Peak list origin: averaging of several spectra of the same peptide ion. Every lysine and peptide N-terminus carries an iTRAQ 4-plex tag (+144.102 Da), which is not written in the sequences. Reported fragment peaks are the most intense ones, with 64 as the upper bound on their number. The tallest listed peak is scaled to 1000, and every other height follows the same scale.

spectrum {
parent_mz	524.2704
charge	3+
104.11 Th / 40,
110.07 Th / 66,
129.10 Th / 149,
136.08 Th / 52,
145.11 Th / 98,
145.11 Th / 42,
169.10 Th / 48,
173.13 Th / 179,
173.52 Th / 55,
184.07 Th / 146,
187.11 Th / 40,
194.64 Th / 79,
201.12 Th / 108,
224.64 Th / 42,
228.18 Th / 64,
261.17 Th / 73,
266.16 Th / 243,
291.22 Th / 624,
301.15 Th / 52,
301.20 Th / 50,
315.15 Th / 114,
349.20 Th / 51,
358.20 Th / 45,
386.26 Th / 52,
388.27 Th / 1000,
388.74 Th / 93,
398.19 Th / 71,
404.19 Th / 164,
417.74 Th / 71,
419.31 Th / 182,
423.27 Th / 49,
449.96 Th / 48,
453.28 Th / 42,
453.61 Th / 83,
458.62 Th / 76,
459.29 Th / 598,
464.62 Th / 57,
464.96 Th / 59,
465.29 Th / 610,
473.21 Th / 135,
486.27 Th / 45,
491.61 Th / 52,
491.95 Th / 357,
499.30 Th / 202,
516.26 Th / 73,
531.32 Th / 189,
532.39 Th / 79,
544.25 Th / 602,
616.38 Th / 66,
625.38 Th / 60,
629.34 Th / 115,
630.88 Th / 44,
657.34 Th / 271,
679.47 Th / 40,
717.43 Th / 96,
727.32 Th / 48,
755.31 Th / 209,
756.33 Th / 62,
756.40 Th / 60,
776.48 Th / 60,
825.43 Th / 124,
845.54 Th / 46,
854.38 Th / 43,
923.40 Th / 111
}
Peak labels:
145.11: whole tag
169.10: internal VS-H2O
173.13: internal SL-CO
187.11: internal VS
194.64: y2^2+
201.12: internal SL
261.17: a2
291.22: y1
388.27: y2
404.19: b3
465.29: y7^2+
473.21: b4-H3PO4
491.61: parent-H3PO4^3+
499.30: y3-H2O
544.25: b5-H3PO4
657.34: b6-H3PO4
717.43: y5
727.32: a6
755.31: b6
756.33: b6 iso1
756.40: b7-H3PO4
854.38: b7
923.40: b8-H2O
Best hit: SGDS(ph)ALVSLEPK (99%)
Mods: phosphorylation on S4 | Molecular formula: C59[13C]6H112N15[15N]2O25P | Theoretical neutral mass: 1569.7895 Da | Share of listed intensity explained: 55% | Backbone bonds with an ion: 6 of 11

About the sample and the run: The sample under study is from Plasmodium falciparum. Fragmentation: HCD.